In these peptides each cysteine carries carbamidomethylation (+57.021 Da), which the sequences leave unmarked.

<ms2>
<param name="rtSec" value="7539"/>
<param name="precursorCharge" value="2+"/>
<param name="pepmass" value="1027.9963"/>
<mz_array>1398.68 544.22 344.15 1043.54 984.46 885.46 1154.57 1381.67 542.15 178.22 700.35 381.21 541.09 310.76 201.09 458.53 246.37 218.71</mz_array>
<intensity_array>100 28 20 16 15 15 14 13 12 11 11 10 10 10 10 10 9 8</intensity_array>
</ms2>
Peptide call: EAIDDIPFGITSNSDVFSK
Match confidence: probable
Alternative assignments: none in contention
PTMs: none; Chemical formula: C91H139N21O33; Precursor error: -3.1 ppm; Bonds covered: 6 of 18; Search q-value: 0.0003; From protein: Protein disulfide-isomerase (P4HB, P07237); Species: Homo sapiens; Precursor neutral mass: 2053.978 Da; Residues whose order the peaks leave open: E1-A2, I3-D5, P7-F8, G9-I10, T11-V16, F17-K19
Peaks accounted for: b2 at 201.09 | internal IDD at 344.15 | y3 at 381.21 | b5 at 544.22 | y9 at 984.46 | y11 at 1154.57 | y13-NH3 at 1381.67 | y13 at 1398.68

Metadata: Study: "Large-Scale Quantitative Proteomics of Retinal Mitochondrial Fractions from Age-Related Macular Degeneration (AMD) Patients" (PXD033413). Source species: Homo sapiens. The sample: material: retinal pigment epithelium, organelle-enriched fraction; clinical group: early AMD (Minnesota Grading System stage 2). The proteins were cleaved with trypsin. These spectra were measured on Orbitrap Fusion Lumos.